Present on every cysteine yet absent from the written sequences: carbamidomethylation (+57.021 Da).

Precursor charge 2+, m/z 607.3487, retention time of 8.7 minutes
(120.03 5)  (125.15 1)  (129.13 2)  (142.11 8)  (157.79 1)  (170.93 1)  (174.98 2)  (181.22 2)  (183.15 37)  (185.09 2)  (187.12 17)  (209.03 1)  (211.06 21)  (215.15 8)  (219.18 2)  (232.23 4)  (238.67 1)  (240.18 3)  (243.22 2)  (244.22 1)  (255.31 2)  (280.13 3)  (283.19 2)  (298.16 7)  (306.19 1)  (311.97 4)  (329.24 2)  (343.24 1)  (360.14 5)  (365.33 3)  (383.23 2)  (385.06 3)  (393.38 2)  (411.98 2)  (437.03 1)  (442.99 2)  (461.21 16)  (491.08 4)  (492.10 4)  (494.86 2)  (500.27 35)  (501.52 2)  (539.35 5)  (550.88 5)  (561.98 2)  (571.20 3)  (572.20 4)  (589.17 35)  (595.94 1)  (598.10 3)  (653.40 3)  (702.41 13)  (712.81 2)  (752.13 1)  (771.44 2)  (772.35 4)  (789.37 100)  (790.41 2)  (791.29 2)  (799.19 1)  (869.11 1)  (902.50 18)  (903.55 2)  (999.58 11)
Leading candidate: ITPLSLQTQGR - confident
Molecular formula: C52H92N16O17 | Backbone bonds with an ion: 9 of 10 | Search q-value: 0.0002 | Observed mass: 1212.683 Da
Matched peaks: y2 (232.23) | y3 (360.14) | y4 (461.21) | y5 (589.17) | y6 (702.41) | y7 (789.37) | y8 (902.50) | y9 (999.58) | y9^2 (500.27) | y10^2 (550.88) | b2 (215.15) | y5-18 (571.20) | y5-17 (572.20) | y7-18 (771.44) | y7-17 (772.35) | a2 (187.12) | y7 M+1 (790.41) | y8 M+1 (903.55)

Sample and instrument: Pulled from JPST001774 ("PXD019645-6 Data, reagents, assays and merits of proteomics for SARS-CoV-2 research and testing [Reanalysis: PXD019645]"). Cell line lysates digested to peptides, analysed on an Orbitrap Fusion Lumos; includes stable isotope labelled and PRM assays; these runs are reprocessed search results. Digestion of the proteins employed trypsin. Spectrometer: Orbitrap Fusion Lumos. Fragments were measured at unit resolution, so match them within 0.5 m/z.